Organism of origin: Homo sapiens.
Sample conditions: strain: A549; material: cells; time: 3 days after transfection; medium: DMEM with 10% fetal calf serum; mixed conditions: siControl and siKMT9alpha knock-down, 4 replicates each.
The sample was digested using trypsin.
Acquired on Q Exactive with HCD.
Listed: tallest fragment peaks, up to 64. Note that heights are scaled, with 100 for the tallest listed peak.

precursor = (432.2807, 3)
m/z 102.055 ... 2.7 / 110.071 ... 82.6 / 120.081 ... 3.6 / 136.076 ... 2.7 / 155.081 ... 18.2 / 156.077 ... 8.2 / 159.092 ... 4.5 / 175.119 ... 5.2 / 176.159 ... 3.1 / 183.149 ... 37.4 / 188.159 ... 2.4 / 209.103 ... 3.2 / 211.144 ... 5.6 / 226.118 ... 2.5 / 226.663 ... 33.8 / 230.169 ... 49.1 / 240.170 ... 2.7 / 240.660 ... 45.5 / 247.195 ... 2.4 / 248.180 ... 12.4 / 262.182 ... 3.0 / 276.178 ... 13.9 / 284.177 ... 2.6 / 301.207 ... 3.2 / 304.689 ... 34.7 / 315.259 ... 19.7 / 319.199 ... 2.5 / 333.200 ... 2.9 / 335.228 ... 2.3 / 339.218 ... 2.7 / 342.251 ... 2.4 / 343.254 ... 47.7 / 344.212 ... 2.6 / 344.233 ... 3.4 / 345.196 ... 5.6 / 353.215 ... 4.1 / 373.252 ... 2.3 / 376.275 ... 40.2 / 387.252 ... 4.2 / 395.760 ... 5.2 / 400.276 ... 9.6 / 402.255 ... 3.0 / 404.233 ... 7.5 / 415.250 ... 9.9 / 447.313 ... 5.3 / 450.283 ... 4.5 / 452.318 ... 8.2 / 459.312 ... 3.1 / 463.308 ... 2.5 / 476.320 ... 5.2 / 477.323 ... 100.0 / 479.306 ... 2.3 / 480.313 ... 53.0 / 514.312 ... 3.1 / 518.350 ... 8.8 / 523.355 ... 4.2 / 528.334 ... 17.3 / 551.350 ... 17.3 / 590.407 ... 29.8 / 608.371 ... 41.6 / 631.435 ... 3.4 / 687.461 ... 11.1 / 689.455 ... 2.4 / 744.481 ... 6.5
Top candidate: [TMT6plex]-IHAGPITK[TMT6plex]
Posterior probability: 99%
Calculated mass: 1293.8175 Da
Share of listed intensity explained: 77%
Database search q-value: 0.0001
Protein: 26S proteasome regulatory subunit 10B (PSMC6, P62333)
Position in protein: 315-322
Neutral mass: 1293.820 Da
Stretches of unproven order: none
Peak identities:
  477.323 y2
  110.071 immonium H
  480.313 b2
  230.169 tag ion
  343.254 b1
  240.660 b2++
  608.371 b4
  376.275 y1
  183.149 int. PI-CO
  304.689 b4++
  590.407 y3
  315.259 a1
  155.081 int. GP
  551.350 b3
  276.178 b3++
  687.461 y4
  452.318 a2
  744.481 y5
  211.144 int. PI
  523.355 a3
  353.215 b5++
  344.233 y4++
  209.103 int. HA
  459.312 y2-H2O
  344.212 b5-H2O++
  226.118 int. AGP
  335.228 y4-H2O++